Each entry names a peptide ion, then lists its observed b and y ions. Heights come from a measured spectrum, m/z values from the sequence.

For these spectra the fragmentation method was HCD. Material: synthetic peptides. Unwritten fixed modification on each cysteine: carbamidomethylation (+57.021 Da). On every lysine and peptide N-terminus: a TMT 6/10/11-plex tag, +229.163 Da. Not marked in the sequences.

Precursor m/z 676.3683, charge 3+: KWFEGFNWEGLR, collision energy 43
175.12 <100> y1
288.20 <9> y2
294.22 <43> b1++
345.22 <74> y3
387.26 <29> b2++
460.79 <28> b3++
474.27 <15> y4
525.31 <42> b4++
553.82 <44> b5++
587.43 <25> b1
627.36 <23> b6++
660.35 <18> y5
684.38 <69> b7++
773.51 <6> b2
774.39 <14> y6
777.42 <9> b8++
870.45 <4> b10++
920.58 <4> b3
921.46 <7> y7
926.99 <6> b11++
978.48 <41> y8
1049.62 <4> b4
1106.64 <4> b5
1107.52 <14> y9
1254.59 <16> y10
1367.75 <5> b7
1440.67 <15> y11

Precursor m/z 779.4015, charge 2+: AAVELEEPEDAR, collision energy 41
175.12 <37> y1
246.16 <100> y2
301.21 <27> b1
361.18 <9> y3
372.24 <32> b2
471.31 <19> b3
587.28 <26> y5
600.36 <41> b4
713.44 <19> b5
716.32 <6> y6
842.48 <17> b6
958.45 <5> y8
971.52 <9> b7
1087.49 <3> y9
1186.56 <2> y10
1257.60 <3> y11
1383.68 <5> b11

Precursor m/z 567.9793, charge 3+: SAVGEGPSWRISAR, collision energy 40
175.12 <83> y1
246.16 <8> y2
301.69 <3> y5++
317.20 <27> b1
333.19 <27> y3
388.24 <62> b2
394.73 <8> y6++
446.27 <42> y4
486.77 <8> y8++
487.31 <47> b3
515.28 <100> y9++
544.33 <73> b4
579.80 <3> y10++
602.37 <2> y5
608.32 <11> y11++
628.83 <14> b10++
657.85 <9> y12++
673.37 <65> b5
685.37 <5> b11++
693.37 <18> y13++
728.89 <12> b12++
730.39 <64> b6
764.41 <21> b13++
827.45 <5> b7
914.48 <14> b8
972.54 <2> y8
1029.56 <5> y9
1100.56 <3> b9
1158.60 <3> y10
1215.62 <6> y11
1314.69 <3> y12

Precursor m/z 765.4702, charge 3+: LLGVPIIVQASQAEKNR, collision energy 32
175.12 <16> y1
289.16 <4> y2
323.71 <21> y3++
343.25 <45> b1
388.23 <2> y4++
423.75 <4> y5++
456.34 <29> b2
487.78 <4> y6++
513.36 <26> b3
531.30 <7> y7++
566.82 <8> y8++
612.43 <88> b4
630.85 <13> y9++
646.42 <6> y3
680.38 <16> y10++
709.48 <1> b5
736.92 <12> y11++
775.46 <6> y4
793.46 <3> y12++
822.57 <45> b6
841.99 <100> y13++
846.50 <9> y5
891.53 <8> y14++
920.04 <36> y15++
935.65 <21> b7
974.56 <6> y6
976.58 <42> y16++
1003.62 <2> b15++
1034.72 <9> b8
1060.65 <11> b16++
1061.59 <20> y7
1132.63 <16> y8
1162.78 <2> b9
1260.69 <13> y9
1359.75 <9> y10
1472.84 <3> y11
1648.98 <2> b14
1682.98 <7> y13

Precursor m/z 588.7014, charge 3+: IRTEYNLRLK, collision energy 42
250.18 <4> b2++
323.23 <3> y3++
343.25 <11> b1
365.23 <7> b4++
376.28 <100> y1
379.78 <7> y4++
489.36 <40> y2
499.36 <10> b2
503.78 <12> b6++
518.33 <18> y6++
560.32 <4> b7++
633.37 <7> y8++
638.37 <16> b8++
711.42 <3> y9++
729.45 <8> b4
892.51 <3> b5
1006.55 <5> b6
1119.64 <3> b7
1388.82 <6> b9

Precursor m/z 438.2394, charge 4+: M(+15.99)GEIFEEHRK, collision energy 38
266.69 <2> y2++
335.22 <30> y3++
358.87 <2> y6+++
376.28 <15> y1
377.21 <15> b1
399.74 <20> y4++
434.23 <30> b2
464.26 <47> y5++
537.80 <100> y6++
563.27 <38> b3
594.34 <25> y7++
676.35 <5> b4